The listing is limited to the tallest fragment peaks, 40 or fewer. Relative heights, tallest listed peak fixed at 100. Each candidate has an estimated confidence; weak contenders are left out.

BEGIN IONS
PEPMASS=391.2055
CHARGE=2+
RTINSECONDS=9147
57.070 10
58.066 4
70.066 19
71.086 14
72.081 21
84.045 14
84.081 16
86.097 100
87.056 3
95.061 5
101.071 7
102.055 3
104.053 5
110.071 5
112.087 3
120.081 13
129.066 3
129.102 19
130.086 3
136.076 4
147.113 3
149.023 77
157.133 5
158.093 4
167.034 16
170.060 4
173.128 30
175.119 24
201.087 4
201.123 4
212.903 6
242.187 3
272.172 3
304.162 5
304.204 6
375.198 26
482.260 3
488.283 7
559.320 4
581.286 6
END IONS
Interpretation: LSGAMFR
Confidence: moderate
Labelled peaks:
imm L/I	86.097
a(2)+	173.128
y(1)+	175.119
imm F	120.081
y(5)+	581.286
imm M	104.053
y(1)-NH3+	158.093
b(2)+	201.123
imm R-NH3	112.087

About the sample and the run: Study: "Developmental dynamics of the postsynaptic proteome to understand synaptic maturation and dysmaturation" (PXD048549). Species listed for the study: Callithrix jacchus and Mus musculus. Sample conditions: health: normal; time: adult; extract: postsynaptic density fraction. Digestion protease: trypsin. Spectra from Q Exactive HF-X, fragmentation method HCD.